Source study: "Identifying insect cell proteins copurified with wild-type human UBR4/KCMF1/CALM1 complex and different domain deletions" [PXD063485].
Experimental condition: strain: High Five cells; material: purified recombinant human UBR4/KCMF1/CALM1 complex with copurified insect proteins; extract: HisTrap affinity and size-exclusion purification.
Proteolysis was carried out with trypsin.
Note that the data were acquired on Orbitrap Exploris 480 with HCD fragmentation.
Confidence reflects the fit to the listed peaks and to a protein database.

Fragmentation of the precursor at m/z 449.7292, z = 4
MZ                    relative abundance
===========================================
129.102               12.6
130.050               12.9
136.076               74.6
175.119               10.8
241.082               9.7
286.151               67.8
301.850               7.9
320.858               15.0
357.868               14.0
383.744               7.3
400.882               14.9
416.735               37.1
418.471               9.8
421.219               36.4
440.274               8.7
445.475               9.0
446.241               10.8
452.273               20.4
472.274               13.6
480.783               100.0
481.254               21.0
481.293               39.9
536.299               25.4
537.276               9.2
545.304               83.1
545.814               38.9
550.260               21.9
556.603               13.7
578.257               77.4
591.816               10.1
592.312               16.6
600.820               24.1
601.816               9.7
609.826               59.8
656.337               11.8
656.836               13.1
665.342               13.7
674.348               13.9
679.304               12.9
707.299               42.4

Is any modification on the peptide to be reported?
No, none to report.

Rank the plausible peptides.
1. REYEEEGHRAVHRK | 99%

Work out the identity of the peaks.
129.102 = y1-H2O, 136.076 = Imm-Y, 286.151 = b2, 301.850 = y7+++, 320.858 = y8+++, 383.744 = y6++, 421.219 = a3, 440.274 = y3, 445.475 = precursor-NH3++++, 452.273 = y7++, 472.274 = y8-NH3++, 480.783 = y8++, 536.299 = y9-H2O++, 545.304 = y9++, 550.260 = a4, 578.257 = b4, 600.820 = y10-H2O++, 609.826 = y10++, 665.342 = y11-H2O++, 674.348 = y11++, 679.304 = a5, 707.299 = b5

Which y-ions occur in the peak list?
y3, y6, y7, y8, y9, y10 and y11.